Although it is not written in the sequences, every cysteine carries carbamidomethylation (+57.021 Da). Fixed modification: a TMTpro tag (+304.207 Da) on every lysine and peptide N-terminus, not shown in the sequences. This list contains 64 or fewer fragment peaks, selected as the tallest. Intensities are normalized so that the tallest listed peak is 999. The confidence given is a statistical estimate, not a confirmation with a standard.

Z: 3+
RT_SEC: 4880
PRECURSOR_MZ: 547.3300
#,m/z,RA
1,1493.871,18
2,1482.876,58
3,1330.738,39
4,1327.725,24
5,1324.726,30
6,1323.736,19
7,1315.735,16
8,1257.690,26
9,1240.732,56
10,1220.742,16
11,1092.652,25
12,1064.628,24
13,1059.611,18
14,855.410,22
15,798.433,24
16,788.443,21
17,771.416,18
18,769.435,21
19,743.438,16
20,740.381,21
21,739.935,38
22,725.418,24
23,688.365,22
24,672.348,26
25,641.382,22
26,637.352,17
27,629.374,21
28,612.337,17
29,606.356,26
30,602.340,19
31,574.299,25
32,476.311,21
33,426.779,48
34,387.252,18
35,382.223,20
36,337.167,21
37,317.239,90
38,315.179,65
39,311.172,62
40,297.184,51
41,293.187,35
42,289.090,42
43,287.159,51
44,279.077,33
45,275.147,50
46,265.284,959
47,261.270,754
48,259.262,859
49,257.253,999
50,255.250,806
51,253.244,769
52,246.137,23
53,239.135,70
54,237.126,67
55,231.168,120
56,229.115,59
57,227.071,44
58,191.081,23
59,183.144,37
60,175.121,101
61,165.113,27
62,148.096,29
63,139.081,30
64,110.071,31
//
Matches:
- DKVQCILR | 90%
PTMs: only the fixed ones
Molecular formula: C59[13C]14H128N16[15N]4O19S
Theoretical neutral mass: 1638.9736 Da
Error: -3.3 ppm
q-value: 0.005
Precursor neutral mass: 1638.968 Da
Peak labels: y1 = 175.12, y6 = 788.44, y7 = 1220.74, b2 2+ = 426.78, b3 2+ = 476.31, y5-NH3 = 672.35, y6-NH3 = 771.42

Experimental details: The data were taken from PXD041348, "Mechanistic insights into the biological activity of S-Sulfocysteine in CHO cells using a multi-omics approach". Sample from Cricetulus griseus. Proteins were subjected to digestion with trypsin. Tandem mass spectra were obtained on timsTOF Pro.